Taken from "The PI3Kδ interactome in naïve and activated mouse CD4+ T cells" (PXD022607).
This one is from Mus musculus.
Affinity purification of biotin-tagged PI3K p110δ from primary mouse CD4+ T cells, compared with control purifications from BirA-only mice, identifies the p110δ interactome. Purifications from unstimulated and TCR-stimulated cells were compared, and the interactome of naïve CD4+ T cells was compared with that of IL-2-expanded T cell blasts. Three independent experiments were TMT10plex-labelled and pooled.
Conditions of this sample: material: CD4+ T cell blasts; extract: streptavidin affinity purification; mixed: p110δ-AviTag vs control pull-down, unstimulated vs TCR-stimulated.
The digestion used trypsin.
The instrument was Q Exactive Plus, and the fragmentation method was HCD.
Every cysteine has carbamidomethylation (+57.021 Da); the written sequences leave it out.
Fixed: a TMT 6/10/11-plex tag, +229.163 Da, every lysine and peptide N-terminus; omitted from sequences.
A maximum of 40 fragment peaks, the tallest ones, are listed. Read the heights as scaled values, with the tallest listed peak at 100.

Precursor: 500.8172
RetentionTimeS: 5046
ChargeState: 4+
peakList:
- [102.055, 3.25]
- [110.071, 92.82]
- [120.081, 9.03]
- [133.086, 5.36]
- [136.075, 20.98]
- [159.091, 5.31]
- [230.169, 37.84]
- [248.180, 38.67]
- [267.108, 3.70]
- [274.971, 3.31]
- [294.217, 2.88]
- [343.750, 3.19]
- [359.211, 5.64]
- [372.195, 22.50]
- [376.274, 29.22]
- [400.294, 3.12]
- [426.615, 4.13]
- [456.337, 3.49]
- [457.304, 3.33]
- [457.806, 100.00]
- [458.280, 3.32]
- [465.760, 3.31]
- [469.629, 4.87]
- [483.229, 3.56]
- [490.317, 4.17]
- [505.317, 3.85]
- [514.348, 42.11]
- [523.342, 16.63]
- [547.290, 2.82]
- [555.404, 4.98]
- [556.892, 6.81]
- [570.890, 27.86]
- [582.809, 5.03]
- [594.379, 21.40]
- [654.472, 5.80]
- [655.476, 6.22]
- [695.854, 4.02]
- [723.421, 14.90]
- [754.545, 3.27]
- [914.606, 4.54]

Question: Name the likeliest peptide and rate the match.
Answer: KVLDLLHEAFK
Assignment confidence: 99%
Runners-up: n/a

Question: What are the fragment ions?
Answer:
ion	m/z
immonium E	102.055
immonium H	110.071
immonium F	120.081
intact tag	230.169
internal HE	267.108
b1++	294.217
b2++	343.750
y1	376.274
b3++	400.294
b7+++	426.615
b4++	457.806
b8+++	469.629
b5++	514.348
y2	523.342
b6++	570.890
y3	594.379
y4	723.421
b4	914.606